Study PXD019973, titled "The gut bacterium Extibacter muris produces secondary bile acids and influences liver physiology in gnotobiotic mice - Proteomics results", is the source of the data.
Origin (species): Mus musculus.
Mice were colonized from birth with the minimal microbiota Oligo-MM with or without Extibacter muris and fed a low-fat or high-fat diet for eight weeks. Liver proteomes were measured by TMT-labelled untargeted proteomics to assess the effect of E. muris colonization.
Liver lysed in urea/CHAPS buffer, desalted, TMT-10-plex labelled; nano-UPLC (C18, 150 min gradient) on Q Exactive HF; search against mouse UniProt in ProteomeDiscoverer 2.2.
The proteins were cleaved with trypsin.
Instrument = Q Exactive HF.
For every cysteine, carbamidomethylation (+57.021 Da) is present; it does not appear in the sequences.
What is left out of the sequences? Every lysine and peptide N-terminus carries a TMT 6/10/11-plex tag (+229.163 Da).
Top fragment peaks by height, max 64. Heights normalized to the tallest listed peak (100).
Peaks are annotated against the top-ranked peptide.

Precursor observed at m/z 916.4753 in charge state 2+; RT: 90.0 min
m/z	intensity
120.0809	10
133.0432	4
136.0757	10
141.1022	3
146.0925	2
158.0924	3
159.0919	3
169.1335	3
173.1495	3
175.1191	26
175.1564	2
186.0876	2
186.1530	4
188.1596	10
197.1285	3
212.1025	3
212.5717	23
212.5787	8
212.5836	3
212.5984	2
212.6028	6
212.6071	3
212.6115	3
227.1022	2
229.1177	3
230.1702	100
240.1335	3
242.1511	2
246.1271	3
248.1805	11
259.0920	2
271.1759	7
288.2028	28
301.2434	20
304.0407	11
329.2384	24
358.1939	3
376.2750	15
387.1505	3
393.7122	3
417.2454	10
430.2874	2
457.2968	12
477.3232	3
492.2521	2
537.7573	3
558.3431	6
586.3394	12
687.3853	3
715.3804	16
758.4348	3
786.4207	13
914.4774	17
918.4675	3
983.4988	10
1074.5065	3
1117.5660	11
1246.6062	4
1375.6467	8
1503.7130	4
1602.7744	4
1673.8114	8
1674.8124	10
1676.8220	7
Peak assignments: 175.1191 (y1 +R), 288.2028 (y2 +L), 417.2454 (y3 +E), 758.4348 (y6 +LVE), 918.4675 (y7 +C), 1117.5660 (y9 +AQ), 1246.6062 (y10 +E), 1375.6467 (y11 +E), 1503.7130 (y12 +Q), 329.2384 (b1 +V), 457.2968 (b2 +Q), 586.3394 (b3 +E), 715.3804 (b4 +E), 786.4207 (b5 +A), 914.4774 (b6 +Q), 1074.5065 (b7 +C), 158.0924 (y1-NH3), 271.1759 (y2-NH3), 301.2434 (a1), 558.3431 (a3), 687.3853 (a4), 229.1177 (internal VE), 259.0920 (internal EE), 387.1505 (internal QEE), 133.0432 (imm C(cam)), 230.1702 (intact tag)
Rank 1: VQEEAQCLVEELR
Estimated confidence: secure
PTMs: only the fixed ones; Molecular formula: C74[13C]4H131N20[15N]O27S; Calculated mass: 1830.9349 Da; Error: +0.7 ppm; Explained intensity: 62%; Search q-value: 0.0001; Neutral mass: 1830.936 Da; Order taken from the database: L8-E10